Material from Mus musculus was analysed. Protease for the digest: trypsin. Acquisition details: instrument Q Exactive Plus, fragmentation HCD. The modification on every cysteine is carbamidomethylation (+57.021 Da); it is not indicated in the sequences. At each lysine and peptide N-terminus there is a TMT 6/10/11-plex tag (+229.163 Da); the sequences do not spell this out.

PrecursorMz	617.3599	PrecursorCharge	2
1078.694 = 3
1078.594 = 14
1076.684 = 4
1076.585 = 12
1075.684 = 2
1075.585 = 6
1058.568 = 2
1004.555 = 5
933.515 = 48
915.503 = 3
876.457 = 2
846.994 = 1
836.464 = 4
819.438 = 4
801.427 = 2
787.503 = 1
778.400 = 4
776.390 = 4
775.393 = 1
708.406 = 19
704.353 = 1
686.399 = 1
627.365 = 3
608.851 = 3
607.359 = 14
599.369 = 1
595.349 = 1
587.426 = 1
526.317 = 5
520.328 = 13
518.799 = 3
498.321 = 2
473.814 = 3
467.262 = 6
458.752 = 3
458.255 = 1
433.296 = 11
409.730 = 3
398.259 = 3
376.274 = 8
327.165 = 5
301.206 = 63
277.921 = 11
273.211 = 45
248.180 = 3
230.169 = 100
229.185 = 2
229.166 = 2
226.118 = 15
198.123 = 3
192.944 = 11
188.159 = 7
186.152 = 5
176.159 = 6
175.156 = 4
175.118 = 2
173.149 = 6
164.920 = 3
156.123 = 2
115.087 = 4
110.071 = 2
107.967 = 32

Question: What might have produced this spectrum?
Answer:
1) APQTSSGK (0.99)

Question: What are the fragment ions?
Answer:
mz,ion
230.17,cleaved tag
301.21,b_1
933.52,y_7
273.21,a_1
708.41,y_5
226.12,PQ internal
607.36,y_4
520.33,y_3
433.30,y_2
376.27,y_1
467.26,y_7²⁺
526.32,b_3
327.17,PQT internal
836.46,y_6
819.44,y_6-NH3
198.12,PQ-CO internal
409.73,y_6-H2O²⁺
915.50,y_7-H2O
608.85,p-NH3²⁺
458.75,y_7-NH3²⁺
627.37,b_4
398.26,b_2
498.32,a_3
801.43,b_6
599.37,a_4
458.26,y_7-H2O²⁺

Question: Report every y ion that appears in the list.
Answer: y1, y2, y3, y4, y5, y6 and y7.

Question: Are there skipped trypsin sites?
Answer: It has none.

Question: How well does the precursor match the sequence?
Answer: The deviation from the calculated m/z of 617.3638 is -6.3 ppm.